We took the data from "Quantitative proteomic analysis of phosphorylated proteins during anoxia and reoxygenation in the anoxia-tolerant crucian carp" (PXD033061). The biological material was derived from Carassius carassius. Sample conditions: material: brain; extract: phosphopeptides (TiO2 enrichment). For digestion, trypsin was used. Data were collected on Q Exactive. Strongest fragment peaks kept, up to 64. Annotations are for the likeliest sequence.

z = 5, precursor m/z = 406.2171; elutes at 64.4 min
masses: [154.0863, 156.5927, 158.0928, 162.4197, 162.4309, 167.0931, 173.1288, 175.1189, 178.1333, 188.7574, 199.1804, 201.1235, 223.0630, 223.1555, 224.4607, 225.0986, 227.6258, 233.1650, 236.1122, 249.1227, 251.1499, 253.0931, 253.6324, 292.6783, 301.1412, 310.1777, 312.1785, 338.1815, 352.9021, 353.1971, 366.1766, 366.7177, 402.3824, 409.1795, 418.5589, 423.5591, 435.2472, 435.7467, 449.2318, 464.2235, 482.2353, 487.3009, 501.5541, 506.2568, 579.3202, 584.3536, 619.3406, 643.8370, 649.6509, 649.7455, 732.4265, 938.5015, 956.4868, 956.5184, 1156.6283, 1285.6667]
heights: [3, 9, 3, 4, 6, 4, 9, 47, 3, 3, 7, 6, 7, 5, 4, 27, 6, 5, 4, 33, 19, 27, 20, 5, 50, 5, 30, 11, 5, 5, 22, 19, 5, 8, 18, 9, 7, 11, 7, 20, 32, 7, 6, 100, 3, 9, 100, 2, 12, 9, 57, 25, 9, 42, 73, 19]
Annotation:
y1 +R: 175.1189
y2 +H: 312.1785
y2++: 156.5927
y3 +H: 449.2318
y4 +G: 506.2568
y4++: 253.6324
y5 +I: 619.3406
y5++: 310.1777
y6 +L: 732.4265
y6++: 366.7177
y7++ +H: 435.2472
y8 +S: 956.5184
y10 +SI: 1156.6283
y11 +E: 1285.6667
b4: 482.2353
y1-NH3: 158.0928
y8-H2O: 938.5015
b4-H2O: 464.2235
int SI-CO: 173.1288
int SI: 201.1235
int HI-CO: 223.1555
int SH: 225.0986
int HI: 251.1499
int DH: 253.0931
int ISH: 338.1815
int DHI: 366.1766
Assignment: TKDHIFESISHLIGHHR
ID confidence: 99%
Mods: none | Calculated mass: 2026.0497 Da | Intensity explained: 74% | Cleavages seen: 11 of 16 | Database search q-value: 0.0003 | Neutral mass: 2026.049 Da | Order not fixed by the main ion series: T1-H4, I5-F6, S8-I9